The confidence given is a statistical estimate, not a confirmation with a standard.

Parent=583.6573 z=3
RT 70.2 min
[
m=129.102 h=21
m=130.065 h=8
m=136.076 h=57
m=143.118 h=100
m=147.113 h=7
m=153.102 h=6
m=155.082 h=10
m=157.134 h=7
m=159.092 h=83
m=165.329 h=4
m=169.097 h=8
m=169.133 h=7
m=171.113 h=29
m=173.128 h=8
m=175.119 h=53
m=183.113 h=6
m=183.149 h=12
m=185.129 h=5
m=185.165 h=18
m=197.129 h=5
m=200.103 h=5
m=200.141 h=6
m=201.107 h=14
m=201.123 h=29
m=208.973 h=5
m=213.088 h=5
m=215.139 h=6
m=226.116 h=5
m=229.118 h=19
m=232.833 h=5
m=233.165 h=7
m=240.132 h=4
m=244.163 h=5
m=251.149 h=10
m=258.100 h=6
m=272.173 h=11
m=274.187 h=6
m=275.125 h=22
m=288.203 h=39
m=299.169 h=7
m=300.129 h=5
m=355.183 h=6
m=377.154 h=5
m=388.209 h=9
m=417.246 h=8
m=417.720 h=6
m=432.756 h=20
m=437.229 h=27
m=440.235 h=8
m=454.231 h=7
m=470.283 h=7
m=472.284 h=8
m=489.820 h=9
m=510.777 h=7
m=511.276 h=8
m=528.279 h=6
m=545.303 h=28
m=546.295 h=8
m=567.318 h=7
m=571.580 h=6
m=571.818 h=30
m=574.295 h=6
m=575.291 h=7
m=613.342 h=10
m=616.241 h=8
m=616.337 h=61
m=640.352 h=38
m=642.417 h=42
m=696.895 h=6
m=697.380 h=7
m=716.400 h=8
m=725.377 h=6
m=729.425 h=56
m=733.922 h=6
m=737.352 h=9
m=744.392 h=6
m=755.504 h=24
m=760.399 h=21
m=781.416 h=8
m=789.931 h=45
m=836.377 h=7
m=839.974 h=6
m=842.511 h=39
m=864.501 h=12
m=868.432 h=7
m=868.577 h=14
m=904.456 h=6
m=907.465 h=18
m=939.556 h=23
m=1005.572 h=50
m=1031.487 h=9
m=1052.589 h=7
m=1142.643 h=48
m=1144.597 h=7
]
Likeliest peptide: AVWLHHYLLAQELR, 0.99
PTMs: none; Formula: C83H125N23O19; Calculated monoisotopic mass: 1747.9522 Da; Intensity explained: 62%; Bonds covered: 12 of 13; Source protein: beta-N-acetylhexosaminidase (Pden_1868, A1B371); Residues: 94-107; Protein's organism: Paracoccus denitrificans; Precursor neutral mass: 1747.950 Da
Marked peaks: Y immonium (136.076), a2 (143.118), b2-H2O (153.102), int. LA-CO (157.134), W immonium (159.092), b2 (171.113), y1 (175.119), int. LA (185.129), int. AQ (200.103), int. LH (251.149), int. HH (275.125), y2 (288.203), int. LHH (388.209), y3 (417.246), int. WLH (437.229), b7++ (454.231), b4 (470.283), b8++ (510.777), b8++ 13C (511.276), y4-NH3 (528.279), y4 (545.303), b9++ (567.318), y9++ (571.818), y5 (616.337), y10++ (640.352), y11++ (696.895), a6 (716.400), y6 (729.425), b6 (744.392), y12-NH3++ (781.416), y12++ (789.931), y7 (842.511), b7 (907.465), y8 (1005.572), y9 (1142.643)

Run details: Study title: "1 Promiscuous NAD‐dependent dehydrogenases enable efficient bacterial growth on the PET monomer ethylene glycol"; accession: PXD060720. The analysed material came from Paracoccus denitrificans SD1. Proteins were subjected to digestion with trypsin. The spectra come from Orbitrap Exploris 480, and fragmentation was by HCD.